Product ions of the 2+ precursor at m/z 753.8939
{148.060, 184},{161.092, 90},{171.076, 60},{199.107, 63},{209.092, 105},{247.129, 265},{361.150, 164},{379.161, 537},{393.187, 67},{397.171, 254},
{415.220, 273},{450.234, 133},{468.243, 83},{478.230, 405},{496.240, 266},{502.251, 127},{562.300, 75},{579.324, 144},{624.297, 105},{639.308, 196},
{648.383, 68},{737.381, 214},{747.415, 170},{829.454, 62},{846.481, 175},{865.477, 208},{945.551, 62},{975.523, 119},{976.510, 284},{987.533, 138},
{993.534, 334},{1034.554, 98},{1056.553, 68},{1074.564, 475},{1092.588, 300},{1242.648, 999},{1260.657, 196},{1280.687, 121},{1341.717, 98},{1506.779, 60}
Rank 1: EPSTVQILHSPAVE
How sure: very high, 99%
Runners-up: none close
PTMs: none | Chemical formula: C66H107N17O23 | Theoretical neutral mass: 1505.7726 Da | Error: +0.4 ppm | Matched intensity: 66% | Taxon: Homo sapiens | Observed mass: 1505.773 Da | Order taken from the database: E1-P2, S3-V5, P11-A12
Assigned peaks:
148.060  y1
199.107  a2
209.092  b2-H2O
247.129  y2
393.187  internal HSPA
397.171  b4-H2O
415.220  y4
496.240  b5-H2O
502.251  y5
624.297  b6-H2O
639.308  y6
737.381  b7-H2O
865.477  y8
975.523  y9-H2O
976.510  y9-NH3
987.533  b9-H2O
993.534  y9
1074.564  b10-H2O
1242.648  b12-H2O
1260.657  b12
1280.687  y12
1341.717  b13-H2O
1506.779  precursor

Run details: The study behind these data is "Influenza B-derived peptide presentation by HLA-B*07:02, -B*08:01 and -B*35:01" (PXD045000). Source organism: Homo sapiens. Sample details: strain: C1R.B*07:02; material: B-lymphoblastoid cells; genotype: transfected with HLA-B*07:02; treatment: uninfected; extract: HLA class I peptides immunopurified with W6/32 antibody; fraction: pool 6. Take into account that no protease digestion was applied to these peptides. Recorded on Q Exactive.